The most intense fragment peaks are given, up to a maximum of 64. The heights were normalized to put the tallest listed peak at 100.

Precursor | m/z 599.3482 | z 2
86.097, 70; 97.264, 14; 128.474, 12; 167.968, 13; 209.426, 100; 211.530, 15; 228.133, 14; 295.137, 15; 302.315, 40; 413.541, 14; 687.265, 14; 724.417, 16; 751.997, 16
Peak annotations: 724.417 (y6); 228.133 (b2 +IN); 86.097 (imm. L/I)
Peptide matches:
#1 INFVYTLLSK (60%)

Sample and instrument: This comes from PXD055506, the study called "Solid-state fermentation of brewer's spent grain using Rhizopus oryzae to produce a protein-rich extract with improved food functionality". The study covers Hordeum vulgare and Rhizopus arrhizus. Brewer's spent grain, a brewing side stream, was fermented in solid state with the edible fungus Rhizopus oryzae to make a protein-rich extract for food use. Proteomics characterised the protein composition of raw and fermented spent grain and of protein extracts made from fermented and non-fermented grain, including different fermentation times. Proteolysis was carried out with trypsin. Which instrument and fragmentation? Q Exactive HF and HCD.